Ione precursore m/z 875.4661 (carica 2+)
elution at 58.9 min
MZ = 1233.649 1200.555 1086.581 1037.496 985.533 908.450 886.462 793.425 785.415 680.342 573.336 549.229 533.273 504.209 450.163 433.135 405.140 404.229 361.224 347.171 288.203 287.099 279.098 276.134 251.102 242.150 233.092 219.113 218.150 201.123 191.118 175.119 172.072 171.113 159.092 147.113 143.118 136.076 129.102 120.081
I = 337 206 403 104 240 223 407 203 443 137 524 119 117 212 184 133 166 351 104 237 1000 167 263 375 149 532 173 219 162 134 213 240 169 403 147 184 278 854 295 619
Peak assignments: 120.081 is Imm-F | 143.118 is a2 | 171.113 is b2 | 175.119 is y1 | 191.118 is internal-AF-CO | 201.123 is internal-TV | 219.113 is internal-AF | 242.150 is b3 | 276.134 is internal-FQ | 288.203 is y2 | 347.171 is internal-AFQ | 573.336 is y5 | 785.415 is y7 | 886.462 is y8 | 985.533 is y9 | 1086.581 is y10 | 1233.649 is y11
Match: AVAFQFTVTPDGIDLR
Chance of being right: 99%
Modified residues: none | Share of listed intensity explained: 58% | Bond coverage: 10 of 15 | Protein's organism: Mus musculus | Peptide ends: one end was not made by the enzyme | Order not fixed by the main ion series: A1-V2, F4-Q5, P10-D11, G12-D14

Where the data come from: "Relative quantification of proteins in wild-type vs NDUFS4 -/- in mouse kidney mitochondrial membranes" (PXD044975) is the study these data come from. The sample was taken from Mus musculus. The sample was digested using trypsin. Recorded with HCD fragmentation (instrument: Q Exactive HF).